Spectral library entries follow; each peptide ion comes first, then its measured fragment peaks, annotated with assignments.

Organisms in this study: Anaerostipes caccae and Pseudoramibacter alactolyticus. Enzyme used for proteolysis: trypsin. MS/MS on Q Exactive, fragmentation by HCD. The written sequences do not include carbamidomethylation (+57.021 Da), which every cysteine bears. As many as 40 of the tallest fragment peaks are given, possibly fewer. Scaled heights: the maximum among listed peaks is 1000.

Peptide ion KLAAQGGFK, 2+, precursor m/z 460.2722
70.066[194]
72.081[380]
74.061[117]
84.045[62] imm Q-NH3
84.081[1000] imm K-NH3
86.097[275] imm L/I
87.079[34]
101.071[79] imm Q
101.107[81] a1
102.055[37]
110.071[109]
112.087[44]
120.081[137] imm F
129.102[884] y1-H2O
130.086[107] y1-NH3
136.076[50]
147.113[190] y1
152.070[27]
175.119[97]
186.122[28]
197.165[81]
201.123[40]
204.134[50]
224.175[39] b2-H2O
225.159[27] b2-NH3
239.150[49]
242.186[33] b2
243.163[49]
260.197[62]
292.698[55]
347.228[32]
408.224[79] y4
414.244[32]
416.264[27]
485.316[32]
513.315[27]
536.281[27] y5
607.322[80] y6
678.356[318] y7
791.441[161] y8
Assignment confidence: secure, 98%

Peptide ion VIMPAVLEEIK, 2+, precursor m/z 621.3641
86.097[455] imm L/I
104.053[296] imm M
120.081[22]
129.102[48] y1-H2O
141.102[79] int(PA-CO)
147.113[82] y1
169.097[175] int(PA)
185.165[1000] a2
201.106[25] int(MP-CO)
213.160[995] b2
217.137[32]
229.101[24] int(MP)
243.134[41] int(LE)
260.197[85] y2
268.165[133] int(PAV)
299.179[32]
300.139[61] int(MPA)
344.201[24] b3
353.253[29]
371.221[35]
372.176[49] int(LEE)
381.249[78] int(PAVL)
389.239[47] y3
399.204[39] int(MPAV)
449.766[405] y8++
510.292[88] int(PAVLE)
515.286[69] y9++
518.281[93] y4
611.340[30]
631.365[166] y5
639.334[230] int(PAVLEE)
641.330[24]
724.424[22]
730.433[179] y6
752.419[84]
770.370[68]
801.474[212] y7
883.454[34]
898.524[882] y8
1029.565[321] y9
Assignment confidence: secure, 99%

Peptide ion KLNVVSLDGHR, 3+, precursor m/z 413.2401
86.097[1000] imm L/I
87.044[104]
89.060[78]
110.072[126] imm H
120.081[63]
129.103[329]
130.086[119]
133.086[95]
147.113[160]
156.593[99] y2++
157.134[255]
173.129[171] int(SL-CO)
175.119[266] y1
185.104[74] y3++
186.124[104] int(NV-CO)
201.074[151]
201.124[79] int(SL)
214.119[106] int(NV)
228.134[117] int(LN)
242.617[70] y4++
245.100[132]
277.090[140]
321.117[124]
327.203[116] int(LNV)
339.202[104] b3-NH3
356.230[88] b3
365.142[136]
369.199[731] y3
410.275[72]
427.302[135] a4
438.272[154] b4-NH3
455.298[408] b4
484.227[585] y4
554.370[81] b5
597.312[209] y5
640.340[145]
641.406[123]
666.328[71] y6-H2O
684.343[537] y6
783.410[104] y7
Assignment confidence: secure, 99%